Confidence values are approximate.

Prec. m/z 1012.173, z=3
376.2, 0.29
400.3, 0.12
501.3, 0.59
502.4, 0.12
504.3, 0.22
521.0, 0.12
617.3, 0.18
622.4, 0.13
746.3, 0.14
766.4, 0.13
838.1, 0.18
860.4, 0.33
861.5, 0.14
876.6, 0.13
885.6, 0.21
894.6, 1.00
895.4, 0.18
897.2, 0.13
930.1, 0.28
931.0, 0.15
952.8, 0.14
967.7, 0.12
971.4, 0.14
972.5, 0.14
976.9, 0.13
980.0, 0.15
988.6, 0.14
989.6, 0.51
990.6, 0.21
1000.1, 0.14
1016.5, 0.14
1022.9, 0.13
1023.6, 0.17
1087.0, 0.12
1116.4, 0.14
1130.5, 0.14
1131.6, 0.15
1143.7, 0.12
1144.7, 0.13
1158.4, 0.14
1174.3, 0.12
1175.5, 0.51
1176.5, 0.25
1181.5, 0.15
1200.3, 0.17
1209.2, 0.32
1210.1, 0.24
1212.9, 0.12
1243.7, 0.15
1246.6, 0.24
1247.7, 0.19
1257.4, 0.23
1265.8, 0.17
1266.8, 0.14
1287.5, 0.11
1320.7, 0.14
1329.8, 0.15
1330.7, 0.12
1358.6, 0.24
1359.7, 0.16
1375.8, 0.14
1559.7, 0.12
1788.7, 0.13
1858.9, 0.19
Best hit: (tmt)-GLTPPASYNLDDDQAAWENELQK(tmt) via the M+1 peak, probability 60%; or (tmt)-GLTPPASYNLDDDQAAWEN(deam)ELQK(tmt), probability 20%; or something unlisted, probability 20%
Deamidation and a 13C precursor both add about 1 Da.
Observed mass: 3033.497 Da (M+1 peak)
Fragment annotation, taking the likeliest candidate: y1 at 376.2, b2 at 400.3, b3 at 501.3, b3+i at 502.4, y2 at 504.3, y3 at 617.3, y4 at 746.3, b6 at 766.4, y5 at 860.4, y5+i at 861.5, b15-H2O(2+) at 885.6, b15(2+) at 894.6, b16(2+) at 930.1, y14(2+) at 952.8, y6-H2O at 971.4, y6 at 989.6, y6+i at 990.6, b8 at 1016.5, b17(2+) at 1022.9, b9 at 1130.5, b19(2+) at 1144.7, y7 at 1175.5, y7+i at 1176.5, b20(2+) at 1209.2, b10 at 1243.7, y8 at 1246.6, y8+i at 1247.7, b21(2+) at 1265.8, b22-H2O(2+) at 1320.7, b22(2+) at 1329.8, b11 at 1358.6, b11+i at 1359.7, b16 at 1858.9

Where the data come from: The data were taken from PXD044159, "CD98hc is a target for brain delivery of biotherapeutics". Derived from Homo sapiens. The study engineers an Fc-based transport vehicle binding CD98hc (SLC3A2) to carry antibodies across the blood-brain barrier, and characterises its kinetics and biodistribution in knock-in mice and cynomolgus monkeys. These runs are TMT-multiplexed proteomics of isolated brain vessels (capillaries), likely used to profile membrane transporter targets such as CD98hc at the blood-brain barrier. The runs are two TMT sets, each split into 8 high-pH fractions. Protease: trypsin. Peptides were fragmented with CID and the spectra were recorded on Orbitrap Fusion. Fragment tolerance: 0.5 m/z.